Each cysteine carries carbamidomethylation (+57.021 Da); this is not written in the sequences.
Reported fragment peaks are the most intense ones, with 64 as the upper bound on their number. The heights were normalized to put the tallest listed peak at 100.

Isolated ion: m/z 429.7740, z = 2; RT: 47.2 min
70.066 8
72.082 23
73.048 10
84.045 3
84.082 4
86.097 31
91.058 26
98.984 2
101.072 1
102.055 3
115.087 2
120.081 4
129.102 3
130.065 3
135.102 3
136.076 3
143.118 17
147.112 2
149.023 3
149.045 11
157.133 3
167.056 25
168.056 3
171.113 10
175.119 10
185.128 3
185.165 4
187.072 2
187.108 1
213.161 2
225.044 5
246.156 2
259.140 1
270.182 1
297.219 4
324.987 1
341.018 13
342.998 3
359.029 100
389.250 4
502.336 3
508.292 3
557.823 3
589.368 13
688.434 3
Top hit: GLVSILTR, probability 99%
Elemental formula: C38H71N11O11
Monoisotopic mass: 857.5335 Da
Share of listed intensity explained: 31%
Cleavages seen: 5 of 7
Source protein: TetR-family transcriptional regulator (FRAAL4097, Q0RID1)
Order not shown by the fragments: G1-L2, L6-T7
Ion assignments:
mz,ion
175.119,y1+
389.250,y3+
502.336,y4+
589.368,y5+
688.434,y6+
171.113,b2+
270.182,b3+
259.140,y2-NH3+
143.118,a2+
72.082,immonium V
86.097,immonium L/I

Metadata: The sample derives from Frankia alni ACN14a. The sample: strain: ACN14a. The proteins were cleaved with trypsin. The experiment used Q Exactive as its mass spectrometer.